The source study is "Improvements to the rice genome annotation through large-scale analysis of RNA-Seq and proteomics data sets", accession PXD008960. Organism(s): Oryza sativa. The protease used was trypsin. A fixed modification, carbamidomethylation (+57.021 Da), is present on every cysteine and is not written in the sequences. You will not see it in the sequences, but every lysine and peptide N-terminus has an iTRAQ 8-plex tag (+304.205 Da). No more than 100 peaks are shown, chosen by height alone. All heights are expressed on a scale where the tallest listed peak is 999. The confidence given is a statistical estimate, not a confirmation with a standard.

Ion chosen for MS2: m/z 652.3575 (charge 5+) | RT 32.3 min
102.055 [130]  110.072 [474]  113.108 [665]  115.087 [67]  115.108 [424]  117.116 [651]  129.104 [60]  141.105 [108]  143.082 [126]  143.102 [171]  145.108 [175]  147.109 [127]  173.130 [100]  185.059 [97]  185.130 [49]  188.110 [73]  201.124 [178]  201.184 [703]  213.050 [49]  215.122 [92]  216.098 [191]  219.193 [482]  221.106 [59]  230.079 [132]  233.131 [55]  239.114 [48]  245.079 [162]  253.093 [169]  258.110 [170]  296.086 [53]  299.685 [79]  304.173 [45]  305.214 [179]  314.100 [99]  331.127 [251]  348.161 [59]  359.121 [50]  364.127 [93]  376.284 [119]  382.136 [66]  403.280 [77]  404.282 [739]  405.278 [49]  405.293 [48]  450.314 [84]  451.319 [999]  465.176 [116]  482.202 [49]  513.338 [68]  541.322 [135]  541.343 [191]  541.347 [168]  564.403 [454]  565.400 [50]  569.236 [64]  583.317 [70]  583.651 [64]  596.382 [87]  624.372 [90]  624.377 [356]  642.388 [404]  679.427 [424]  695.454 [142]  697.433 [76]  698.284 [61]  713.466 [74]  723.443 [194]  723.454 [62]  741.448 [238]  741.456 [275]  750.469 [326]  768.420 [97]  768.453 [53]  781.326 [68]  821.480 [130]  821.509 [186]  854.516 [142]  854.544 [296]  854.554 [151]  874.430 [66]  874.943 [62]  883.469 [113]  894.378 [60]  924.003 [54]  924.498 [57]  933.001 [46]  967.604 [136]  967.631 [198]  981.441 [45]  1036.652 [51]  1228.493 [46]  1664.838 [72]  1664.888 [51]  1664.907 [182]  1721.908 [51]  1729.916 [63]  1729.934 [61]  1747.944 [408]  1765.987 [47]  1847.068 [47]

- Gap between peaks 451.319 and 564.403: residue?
  That is a gap of 113.084, so it matches leucine or isoleucine (L/I) (residue mass 113.084).

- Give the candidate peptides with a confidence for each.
  * VHTVLISTQHDETVTNDEIAADLK (prob. 0.99)

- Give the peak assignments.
  451.319 y1, 564.403 y2, 679.427 y3, 750.469 y4, 821.509 y5, 404.282 b1, 541.343 b2, 642.388 b3, 741.456 b4, 854.544 b5, 967.631 b6, 768.420 b11^2, 1664.888 b12, 883.469 b13^2, 933.001 b14^2, 624.377 b3-H2O, 723.443 b4-H2O, 1036.652 b7-H2O, 1747.944 b13-H2O, 874.943 b13-NH3^2, 924.003 b14-H2O^2, 376.284 a1, 513.338 a2, 713.466 a4, 115.087 internal AA-CO, 143.082 internal AA, 173.130 internal TV-CO, 185.130 internal IA, 201.124 internal TV, 216.098 internal TN, 221.106 internal HT-H2O, 230.079 internal ND, 239.114 internal HT, 245.079 internal DE, 253.093 internal HD, 258.110 internal AAD, 331.127 internal TND, 359.121 internal NDE, 364.127 internal HDE-H2O, 382.136 internal HDE, 482.202 internal TQHD, 102.055 imm. E, 110.072 imm. H, 305.214 intact tag, 113.108 reporter, 115.108 reporter, 117.116 reporter, 924.498 b14-H2O^2+i

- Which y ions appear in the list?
  y1, y2, y3, y4 and y5.